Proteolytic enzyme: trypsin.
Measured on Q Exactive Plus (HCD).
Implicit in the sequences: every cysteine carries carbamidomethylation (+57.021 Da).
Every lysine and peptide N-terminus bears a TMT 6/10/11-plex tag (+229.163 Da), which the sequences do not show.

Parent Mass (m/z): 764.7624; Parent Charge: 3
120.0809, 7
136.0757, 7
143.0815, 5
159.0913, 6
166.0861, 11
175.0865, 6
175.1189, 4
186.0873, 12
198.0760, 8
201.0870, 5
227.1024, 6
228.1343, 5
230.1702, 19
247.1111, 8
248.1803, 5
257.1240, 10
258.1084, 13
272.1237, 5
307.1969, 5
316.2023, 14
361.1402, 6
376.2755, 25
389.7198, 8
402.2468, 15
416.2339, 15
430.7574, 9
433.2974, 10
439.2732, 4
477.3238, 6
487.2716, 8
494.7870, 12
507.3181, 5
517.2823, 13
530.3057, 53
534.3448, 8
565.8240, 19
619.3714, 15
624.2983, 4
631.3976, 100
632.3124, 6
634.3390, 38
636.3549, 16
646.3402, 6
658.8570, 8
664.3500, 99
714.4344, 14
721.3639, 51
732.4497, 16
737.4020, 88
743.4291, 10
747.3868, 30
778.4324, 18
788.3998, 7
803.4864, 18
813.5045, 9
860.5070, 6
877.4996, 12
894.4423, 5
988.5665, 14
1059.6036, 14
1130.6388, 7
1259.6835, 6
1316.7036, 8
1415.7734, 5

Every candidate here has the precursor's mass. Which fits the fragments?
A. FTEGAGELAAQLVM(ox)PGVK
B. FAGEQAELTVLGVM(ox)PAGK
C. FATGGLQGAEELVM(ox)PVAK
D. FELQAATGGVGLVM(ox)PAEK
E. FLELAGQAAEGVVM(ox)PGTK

FLELAGQAAEGVVM(ox)PGTK, option E. Matched fragment ions of the b and y series: 2 for A, 3 for B, 1 for C, 2 for D and 18 for E.

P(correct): 99%
Annotated peaks:
immonium F	120.0809
intact tag	230.1702
internal-AGQ	257.1240
internal-AEG	258.1084
internal-AAE	272.1237
y4-H2O²⁺	307.1969
y4²⁺	316.2023
y1	376.2755
y5²⁺	389.7198
y2	477.3238
y3	534.3448
b3	619.3714
y4	631.3976
b4-H2O	714.4344
b4	732.4497
prec-CH4SO³⁺	743.4291
y5	778.4324
b5	803.4864
y6-CH4SO	813.5045
b6	860.5070
y6	877.4996
b7	988.5665
b8	1059.6036
b9	1130.6388
b10	1259.6835
b11	1316.7036
b12	1415.7734